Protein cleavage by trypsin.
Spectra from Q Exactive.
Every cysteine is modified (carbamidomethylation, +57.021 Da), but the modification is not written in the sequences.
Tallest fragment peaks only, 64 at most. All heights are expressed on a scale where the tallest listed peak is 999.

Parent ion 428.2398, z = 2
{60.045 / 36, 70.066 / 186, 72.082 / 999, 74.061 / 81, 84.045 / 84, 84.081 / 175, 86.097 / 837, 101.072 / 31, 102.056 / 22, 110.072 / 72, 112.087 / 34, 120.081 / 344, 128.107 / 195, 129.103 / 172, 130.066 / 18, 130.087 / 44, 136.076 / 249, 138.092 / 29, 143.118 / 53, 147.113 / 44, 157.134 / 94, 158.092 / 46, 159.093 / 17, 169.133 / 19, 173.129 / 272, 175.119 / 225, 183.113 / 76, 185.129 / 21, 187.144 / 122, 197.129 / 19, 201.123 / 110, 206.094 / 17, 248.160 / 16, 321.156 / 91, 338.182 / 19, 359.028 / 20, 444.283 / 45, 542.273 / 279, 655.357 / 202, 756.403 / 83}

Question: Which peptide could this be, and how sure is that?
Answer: VTLGFYR
Confidence: 99%

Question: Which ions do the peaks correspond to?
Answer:
mz,ion
72.082,Imm-V
74.061,Imm-T
86.097,Imm-L/I
112.087,Imm-R-NH3
120.081,Imm-F
136.076,Imm-Y
158.092,y1-NH3
173.129,a2
175.119,y1
183.113,b2-H2O
201.123,b2
321.156,y2-NH3
338.182,y2
542.273,y4
655.357,y5
756.403,y6

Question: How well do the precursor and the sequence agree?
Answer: The error is 0.0 ppm, given a calculated m/z of 428.2398.

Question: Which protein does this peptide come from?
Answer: Myrosinase 4 (TGG4, Q8GRX1), residues 373 to 379; the same sequence is also encoded elsewhere (other genes: 8).

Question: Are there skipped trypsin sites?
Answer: None were missed.

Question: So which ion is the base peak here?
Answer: The identity of the m/z 72.082 peak is Imm-V: the immonium ion of valine.